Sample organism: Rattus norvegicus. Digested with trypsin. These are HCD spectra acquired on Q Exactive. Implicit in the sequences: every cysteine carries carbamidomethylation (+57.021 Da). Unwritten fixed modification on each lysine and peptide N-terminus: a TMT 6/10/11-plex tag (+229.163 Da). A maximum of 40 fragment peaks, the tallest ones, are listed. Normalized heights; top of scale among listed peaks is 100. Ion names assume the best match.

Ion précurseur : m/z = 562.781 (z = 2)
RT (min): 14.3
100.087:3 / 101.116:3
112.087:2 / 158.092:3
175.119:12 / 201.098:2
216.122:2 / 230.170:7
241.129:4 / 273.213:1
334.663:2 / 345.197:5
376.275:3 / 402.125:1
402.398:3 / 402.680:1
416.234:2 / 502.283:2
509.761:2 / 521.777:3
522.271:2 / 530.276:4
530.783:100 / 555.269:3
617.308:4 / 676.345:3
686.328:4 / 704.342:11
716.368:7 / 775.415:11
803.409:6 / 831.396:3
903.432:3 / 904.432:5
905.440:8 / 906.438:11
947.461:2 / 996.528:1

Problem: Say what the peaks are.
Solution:
175.119  y1+ +R
345.197  b1+ +D
416.234  b2+ +A
530.276  b3+ +N
617.308  b4+ +S
704.342  b5+ +S
803.409  b6+ +V
158.092  y1-NH3+
716.368  y7-CH4SO+
686.328  b5-H2O+
502.283  a3+
676.345  a5+
775.415  a6+
530.783  precursor-CH4SO++
112.087  immonium R-NH3
230.170  cleaved tag

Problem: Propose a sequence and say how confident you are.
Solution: DANSSVM(ox)R (99%)

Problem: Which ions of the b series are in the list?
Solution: b1, b2, b3, b4, b5 and b6.

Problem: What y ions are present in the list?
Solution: y1.

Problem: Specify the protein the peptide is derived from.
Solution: Transportin 3 (Tnpo3, D4AAM0), residues 790 to 797.

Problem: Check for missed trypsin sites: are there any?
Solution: No.